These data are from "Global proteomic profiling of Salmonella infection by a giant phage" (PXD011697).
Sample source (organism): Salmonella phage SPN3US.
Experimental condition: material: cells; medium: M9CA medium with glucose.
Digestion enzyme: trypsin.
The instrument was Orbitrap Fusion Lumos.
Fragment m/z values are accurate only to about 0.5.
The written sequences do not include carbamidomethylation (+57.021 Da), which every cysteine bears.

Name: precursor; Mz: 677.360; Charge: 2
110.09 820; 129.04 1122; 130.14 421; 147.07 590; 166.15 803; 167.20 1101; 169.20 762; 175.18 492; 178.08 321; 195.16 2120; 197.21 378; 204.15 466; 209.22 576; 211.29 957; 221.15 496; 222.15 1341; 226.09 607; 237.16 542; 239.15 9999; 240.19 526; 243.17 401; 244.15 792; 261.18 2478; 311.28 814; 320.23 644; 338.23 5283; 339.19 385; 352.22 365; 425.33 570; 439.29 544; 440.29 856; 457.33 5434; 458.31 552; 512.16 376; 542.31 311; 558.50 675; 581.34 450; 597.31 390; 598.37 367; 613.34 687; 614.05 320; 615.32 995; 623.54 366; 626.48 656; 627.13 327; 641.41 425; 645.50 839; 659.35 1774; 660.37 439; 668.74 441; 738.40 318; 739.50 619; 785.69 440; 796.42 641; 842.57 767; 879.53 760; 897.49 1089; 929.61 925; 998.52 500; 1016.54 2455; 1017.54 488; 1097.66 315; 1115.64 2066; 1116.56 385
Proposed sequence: THVSSGGLGTPVNK
Reliability: 99%
Explained intensity: 71%
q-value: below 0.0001
Protein match: Uncharacterized protein (SPN3US_0010, G5DEA3)
Organism: Salmonella phage
Measured neutral mass: 1352.705 Da
Peak assignments: y1 +K 147.07, y2 +N 261.18, y4 +PV 457.33, y6 +GT 615.32, y9 +GGL 842.57, y10 +S 929.61, y11 +S 1016.54, y12 +V 1115.64, b2 +TH 239.15, b3 +V 338.23, b4 +S 425.33, b5 +S 512.16, b7 +GG 626.48, b8 +L 739.50, b9 +G 796.42, b10 +T 897.49, y1-H2O 129.04, y2-H2O 243.17, y2-NH3 244.15, y4-H2O 439.29, y4-NH3 440.29, y6-H2O 597.31, y11-H2O 998.52, y12-H2O 1097.66, b2-H2O 221.15, b2-NH3 222.15, b3-H2O 320.23, b10-H2O 879.53, a2 211.29, H immonium 110.09, y4 iso1 458.31, y11 iso1 1017.54, y12 iso1 1116.56